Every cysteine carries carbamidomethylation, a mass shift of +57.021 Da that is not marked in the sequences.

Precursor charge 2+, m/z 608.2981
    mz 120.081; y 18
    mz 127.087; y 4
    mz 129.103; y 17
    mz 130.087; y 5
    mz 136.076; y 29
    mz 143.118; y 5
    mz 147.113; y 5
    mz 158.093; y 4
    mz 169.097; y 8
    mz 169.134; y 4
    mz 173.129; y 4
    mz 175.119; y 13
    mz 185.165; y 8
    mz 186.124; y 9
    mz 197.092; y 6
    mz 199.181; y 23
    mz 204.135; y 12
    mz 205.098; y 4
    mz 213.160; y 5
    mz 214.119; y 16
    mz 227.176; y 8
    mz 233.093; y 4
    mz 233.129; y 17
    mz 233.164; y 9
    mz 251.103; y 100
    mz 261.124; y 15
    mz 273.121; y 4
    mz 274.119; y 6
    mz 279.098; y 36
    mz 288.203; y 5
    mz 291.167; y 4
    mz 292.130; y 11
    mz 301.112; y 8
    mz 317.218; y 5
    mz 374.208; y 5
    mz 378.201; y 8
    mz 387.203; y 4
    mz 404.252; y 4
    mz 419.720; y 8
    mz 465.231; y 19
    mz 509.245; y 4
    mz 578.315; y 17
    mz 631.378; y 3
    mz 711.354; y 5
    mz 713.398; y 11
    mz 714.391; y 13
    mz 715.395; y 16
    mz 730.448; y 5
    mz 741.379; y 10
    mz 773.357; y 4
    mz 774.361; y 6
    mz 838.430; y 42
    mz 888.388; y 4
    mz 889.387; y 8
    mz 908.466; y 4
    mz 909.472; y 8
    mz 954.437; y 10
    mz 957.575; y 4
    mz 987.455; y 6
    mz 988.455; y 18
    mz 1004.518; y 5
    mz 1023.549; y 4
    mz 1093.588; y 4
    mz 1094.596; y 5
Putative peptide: DYVPYISSGSK [98%]
Molecular formula: C55H82N12O19; Calculated mass: 1214.5819 Da; Neutral mass: 1214.582 Da; Residues whose order the peaks leave open: D1-Y2, G9-S10
Fragment matches: {"129.103": "y1-H2O", "130.087": "y1-NH3", "136.076": "imm. Y", "147.113": "y1", "233.129": "internal-PY-CO", "251.103": "a2", "261.124": "internal-PY", "279.098": "b2", "291.167": "y3", "374.208": "internal-PYI", "378.201": "y4", "419.720": "y8++", "465.231": "y5", "578.315": "y6", "741.379": "y7", "838.430": "y8"}
Further peaks fit a co-eluting peptide: IIVDTYGGYGR, charge 2, m/z 607.31; its peaks: y1 175.119, b2 227.176, y5 509.245, y7 773.357, y8 888.388, y9 987.455

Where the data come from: The sample: organism: Clostridium kluyveri-dominated enrichment culture; material: cell pellet; medium: mineral medium. Enzyme used for proteolysis: trypsin. Instrument: Q Exactive (fragmentation by HCD).